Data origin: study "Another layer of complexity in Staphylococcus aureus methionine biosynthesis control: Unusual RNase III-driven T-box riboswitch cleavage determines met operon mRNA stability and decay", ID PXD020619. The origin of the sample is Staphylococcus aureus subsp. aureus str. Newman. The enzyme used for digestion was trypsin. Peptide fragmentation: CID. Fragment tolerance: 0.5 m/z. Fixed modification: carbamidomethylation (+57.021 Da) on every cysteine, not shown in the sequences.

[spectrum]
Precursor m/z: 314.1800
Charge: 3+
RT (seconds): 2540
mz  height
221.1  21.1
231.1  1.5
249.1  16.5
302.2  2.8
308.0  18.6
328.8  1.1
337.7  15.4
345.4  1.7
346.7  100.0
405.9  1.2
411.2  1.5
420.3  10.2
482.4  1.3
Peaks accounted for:
| m/z | ion |
|---|---|
| 221.1 | a2 or b4-H2O++ |
| 249.1 | b2 |
| 337.7 | y6-H2O++ |
| 346.7 | y6++ |
| 420.3 | y7++ |
| 482.4 | y4 |
Candidate peptides:
#1 TFPLHTPK, secure, 99%
Modifications: none | Formula: C45H69N11O11 | Calculated monoisotopic mass: 939.5178 Da | Error: +0.4 ppm | Explained intensity: 85% | Cleavages seen: 3 of 7 | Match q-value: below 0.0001 | Protein match: Large ribosomal subunit protein bL19 (rplS, A6QGE1)